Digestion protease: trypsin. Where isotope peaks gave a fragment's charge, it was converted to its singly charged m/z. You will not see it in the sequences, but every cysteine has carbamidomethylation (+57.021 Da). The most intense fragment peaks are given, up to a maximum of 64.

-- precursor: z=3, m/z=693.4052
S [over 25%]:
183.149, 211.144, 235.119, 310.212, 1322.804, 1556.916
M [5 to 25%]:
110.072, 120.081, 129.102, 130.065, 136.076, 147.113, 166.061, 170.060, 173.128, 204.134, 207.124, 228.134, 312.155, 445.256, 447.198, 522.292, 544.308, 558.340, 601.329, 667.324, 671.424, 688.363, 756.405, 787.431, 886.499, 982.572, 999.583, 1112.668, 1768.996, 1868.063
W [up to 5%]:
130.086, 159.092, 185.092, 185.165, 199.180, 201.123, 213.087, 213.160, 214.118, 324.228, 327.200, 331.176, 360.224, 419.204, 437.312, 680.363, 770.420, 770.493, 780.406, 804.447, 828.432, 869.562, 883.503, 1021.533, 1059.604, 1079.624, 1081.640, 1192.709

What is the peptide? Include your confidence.
PLVPDPHPLIIVVSGPSGVGK - very high

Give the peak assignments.
147.113 y(1) +K
204.134 y(2) +G
360.224 y(4) +GV
544.308 y(6) +PS
601.329 y(7) +G
688.363 y(8) +S
787.431 y(9) +V
886.499 y(10) +V
999.583 y(11) +I
1112.668 y(12) +I
1322.804 y(14) +PL
1556.916 y(16) +PH
1768.996 y(18) +PD
1868.063 y(19) +V
211.144 b(2) +PL
310.212 b(3) +V
522.292 b(5) +PD
756.405 b(7) +PH
1079.624 b(10) +PLI
1192.709 b(11) +I
129.102 y(1)-H2O
130.086 y(1)-NH3
183.149 a(2)
185.092 int. PS
185.165 int. LV-CO
207.124 int. PH-CO
213.087 int. PD
213.160 int. LV
214.118 int. GVG
235.119 int. PH
312.155 int. VPD
324.228 int. PLI
437.312 int. PLII
445.256 int. PHPL
447.198 int. PDPH
558.340 int. PHPLI
671.424 int. PHPLII
110.072 imm. H

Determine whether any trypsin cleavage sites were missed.
Missed cleavages: none.

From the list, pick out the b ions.
b2, b3, b5, b7, b10 and b11.